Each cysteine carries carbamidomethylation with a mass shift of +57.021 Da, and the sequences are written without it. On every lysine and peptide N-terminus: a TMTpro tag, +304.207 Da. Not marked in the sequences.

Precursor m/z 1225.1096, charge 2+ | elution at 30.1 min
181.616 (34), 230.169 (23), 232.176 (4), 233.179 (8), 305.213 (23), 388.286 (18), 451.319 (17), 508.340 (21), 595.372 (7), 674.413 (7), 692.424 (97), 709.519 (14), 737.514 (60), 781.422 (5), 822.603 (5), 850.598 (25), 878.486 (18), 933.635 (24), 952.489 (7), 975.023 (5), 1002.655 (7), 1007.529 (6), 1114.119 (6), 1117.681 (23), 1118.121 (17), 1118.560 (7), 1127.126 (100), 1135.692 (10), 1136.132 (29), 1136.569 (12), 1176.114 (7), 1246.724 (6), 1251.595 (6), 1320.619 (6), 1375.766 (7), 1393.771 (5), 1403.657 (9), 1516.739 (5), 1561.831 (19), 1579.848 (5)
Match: KLT[Phospho]S[Phospho]DEEGEPSGK (prob. 0.99)
Modified residues: phosphorylation on T3 and phosphorylation on S4 | Chemical formula: C80[13C]21H170N18[15N]6O40P2 | Calculated mass: 2448.2008 Da | Mass error: +1.6 ppm | Protein: RNA polymerase-associated protein LEO1 (LEO1, Q8WVC0) | Protein's organism: Homo sapiens | Residues the ladder does not order: T3-S4, G8-E9
Marked peaks:
mz,ion
451.319,y1+
508.340,y2+
595.372,y3+
692.424,y4+
878.486,y6+
1007.529,y7+
1136.569,y8+
1251.595,y9+
737.514,b1+
850.598,b2+
674.413,y4-H2O+
1118.560,y8-H2O+
1320.619,y10-H3PO4+
933.635,b3-H3PO4+
709.519,a1+
822.603,a2+
1176.114,prec-H3PO4++
305.213,tag ion

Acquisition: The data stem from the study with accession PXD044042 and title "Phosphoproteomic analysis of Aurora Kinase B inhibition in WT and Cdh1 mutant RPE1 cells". The sample was obtained from Homo sapiens. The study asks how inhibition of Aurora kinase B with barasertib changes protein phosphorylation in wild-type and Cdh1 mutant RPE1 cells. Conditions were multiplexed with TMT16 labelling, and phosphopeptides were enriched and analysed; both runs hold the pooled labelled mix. The digest was prepared with trypsin. Run on Orbitrap Eclipse, fragmented with HCD.